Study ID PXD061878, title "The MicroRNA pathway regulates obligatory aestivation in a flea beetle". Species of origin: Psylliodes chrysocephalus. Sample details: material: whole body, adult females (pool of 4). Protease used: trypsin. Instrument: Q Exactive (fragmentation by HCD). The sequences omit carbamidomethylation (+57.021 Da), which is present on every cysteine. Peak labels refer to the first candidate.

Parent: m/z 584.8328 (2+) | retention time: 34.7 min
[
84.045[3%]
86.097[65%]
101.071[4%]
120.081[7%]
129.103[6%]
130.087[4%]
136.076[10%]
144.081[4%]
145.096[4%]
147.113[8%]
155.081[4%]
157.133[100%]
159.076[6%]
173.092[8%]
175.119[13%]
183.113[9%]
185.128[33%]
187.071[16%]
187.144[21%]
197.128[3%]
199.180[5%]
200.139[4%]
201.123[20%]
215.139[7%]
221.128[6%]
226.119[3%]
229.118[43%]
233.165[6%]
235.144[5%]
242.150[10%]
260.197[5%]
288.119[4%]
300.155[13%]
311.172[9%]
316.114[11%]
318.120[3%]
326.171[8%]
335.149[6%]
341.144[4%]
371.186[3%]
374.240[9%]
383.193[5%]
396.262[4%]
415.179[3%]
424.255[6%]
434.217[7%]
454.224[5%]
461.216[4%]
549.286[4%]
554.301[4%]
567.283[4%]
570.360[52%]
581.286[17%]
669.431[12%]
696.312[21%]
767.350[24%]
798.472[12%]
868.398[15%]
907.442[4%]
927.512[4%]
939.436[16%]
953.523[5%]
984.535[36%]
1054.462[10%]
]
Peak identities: 84.045 Imm-E-H2O; 86.097 Imm-L/I; 129.103 y1-H2O; 130.087 y1-NH3; 147.113 y1; 157.133 a2; 159.076 internal GE-CO; 185.128 b2; 187.071 internal GE; 197.128 internal VP; 201.123 internal EV-CO; 229.118 internal EV; 242.150 b3; 260.197 y2; 300.155 internal IGE; 311.172 internal PVN; 316.114 internal GEE; 326.171 internal EVP; 374.240 y3; 415.179 internal GEEV; 424.255 internal PVNI; 570.360 y5; 669.431 y6; 798.472 y7; 927.512 y8; 984.535 y9
Likeliest peptide: AIGEEVPVNIK
Confidence: 0.99
Mods: none; Molecular formula: C52H89N13O17; Calculated monoisotopic mass: 1167.6499 Da; Backbone bonds with an ion: 8 of 10; Protein match: Peptidase M20 dimerisation domain-containing protein (PSYICH_LOCUS504, A0A9P0CKF8); Protein positions: 152-162